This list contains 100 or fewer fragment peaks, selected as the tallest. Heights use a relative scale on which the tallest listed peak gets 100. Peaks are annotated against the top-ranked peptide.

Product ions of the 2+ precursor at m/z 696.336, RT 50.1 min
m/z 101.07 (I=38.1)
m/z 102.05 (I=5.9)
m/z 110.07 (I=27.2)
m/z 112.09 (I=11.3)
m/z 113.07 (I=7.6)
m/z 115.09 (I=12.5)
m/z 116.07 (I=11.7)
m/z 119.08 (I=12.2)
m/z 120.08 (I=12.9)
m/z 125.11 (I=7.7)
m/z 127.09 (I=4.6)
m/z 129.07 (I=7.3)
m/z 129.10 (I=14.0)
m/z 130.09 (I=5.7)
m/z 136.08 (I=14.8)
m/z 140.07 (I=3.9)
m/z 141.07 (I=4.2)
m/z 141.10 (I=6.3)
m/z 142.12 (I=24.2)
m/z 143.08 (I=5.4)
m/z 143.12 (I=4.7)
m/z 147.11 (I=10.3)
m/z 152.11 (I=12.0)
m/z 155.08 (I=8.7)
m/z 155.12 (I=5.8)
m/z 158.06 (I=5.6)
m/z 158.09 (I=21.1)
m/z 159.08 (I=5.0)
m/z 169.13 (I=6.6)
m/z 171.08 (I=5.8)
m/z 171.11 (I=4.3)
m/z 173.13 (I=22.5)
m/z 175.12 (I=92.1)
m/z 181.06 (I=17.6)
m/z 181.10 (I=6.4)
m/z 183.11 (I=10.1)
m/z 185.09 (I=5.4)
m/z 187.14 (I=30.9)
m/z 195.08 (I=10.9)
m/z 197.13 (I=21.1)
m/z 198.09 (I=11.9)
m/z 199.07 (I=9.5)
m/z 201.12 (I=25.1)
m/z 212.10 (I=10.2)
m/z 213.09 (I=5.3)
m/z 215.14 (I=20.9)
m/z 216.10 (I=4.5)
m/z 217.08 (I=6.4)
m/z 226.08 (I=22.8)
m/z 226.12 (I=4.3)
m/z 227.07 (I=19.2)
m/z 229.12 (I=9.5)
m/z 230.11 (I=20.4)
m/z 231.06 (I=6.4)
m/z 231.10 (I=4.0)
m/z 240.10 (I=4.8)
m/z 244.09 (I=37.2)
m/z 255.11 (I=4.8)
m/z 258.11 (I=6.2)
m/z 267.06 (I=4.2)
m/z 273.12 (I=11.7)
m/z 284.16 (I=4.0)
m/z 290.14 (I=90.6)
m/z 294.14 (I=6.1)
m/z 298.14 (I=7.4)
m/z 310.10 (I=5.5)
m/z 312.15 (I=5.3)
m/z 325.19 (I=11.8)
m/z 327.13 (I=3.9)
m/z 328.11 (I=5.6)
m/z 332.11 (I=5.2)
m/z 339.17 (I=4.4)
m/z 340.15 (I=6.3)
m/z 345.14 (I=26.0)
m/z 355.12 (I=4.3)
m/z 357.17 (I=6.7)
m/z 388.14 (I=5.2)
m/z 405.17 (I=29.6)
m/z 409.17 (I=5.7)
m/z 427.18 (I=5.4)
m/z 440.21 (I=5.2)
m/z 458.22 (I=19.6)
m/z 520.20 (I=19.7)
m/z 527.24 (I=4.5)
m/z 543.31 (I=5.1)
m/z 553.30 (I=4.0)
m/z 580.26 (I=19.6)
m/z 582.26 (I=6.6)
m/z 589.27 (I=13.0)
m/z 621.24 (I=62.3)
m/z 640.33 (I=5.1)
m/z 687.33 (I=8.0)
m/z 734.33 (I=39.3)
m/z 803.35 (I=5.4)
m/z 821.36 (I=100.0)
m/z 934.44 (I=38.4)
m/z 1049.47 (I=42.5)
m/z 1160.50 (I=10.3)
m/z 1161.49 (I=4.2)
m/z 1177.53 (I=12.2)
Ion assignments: y1 175.12, y2 290.14, y3 405.17, y4 520.20, y5 621.24, y6 734.33, y7 821.36, y8 934.44, y9 1049.47, y10 1177.53, y10 2+ 589.27, b2 215.14, b4 458.22, y1-NH3 158.09, y2-NH3 273.12, y3-NH3 388.14, y7-H2O 803.35, y10-NH3 1160.50, y10-H2O 2+ 580.26, b2-H2O 197.13, b3-H2O 325.19, b4-H2O 440.21, b5-H2O 553.30, b6-H2O 640.33, a2 187.14, p-H2O 2+ 687.33, int LS-CO 173.13, int LS-H2O 183.11, int TD-H2O 199.07, int LS 201.12, int TQ-H2O 212.10, int QD-CO 216.10, int TD 217.08, int DL 229.12, int TQ 230.11, int DD 231.06, int QD 244.09, int TQD-H2O 327.13, int TDD 332.11, int TQD 345.14, int QDL 357.17, imm. Q 101.07, imm. R-NH3 112.09
Putative IDs: {"LTQDLSITDDDR": "99%"}
Chemical formula: C56H94N16O25; Calculated monoisotopic mass: 1390.6576 Da; Matched intensity: 68%; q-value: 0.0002; Organism: Brugia malayi; Measured neutral mass: 1390.657 Da

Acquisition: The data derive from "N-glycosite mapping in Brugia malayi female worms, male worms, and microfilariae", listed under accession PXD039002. Organism: Brugia malayi. Sample conditions: material: microfilariae; time: microfilariae; treatment: PNGase F deglycosylation in 18O water; extract: total tryptic peptides (no enrichment). Proteins were cut into peptides with trypsin. Acquisition details: instrument Q Exactive, fragmentation HCD.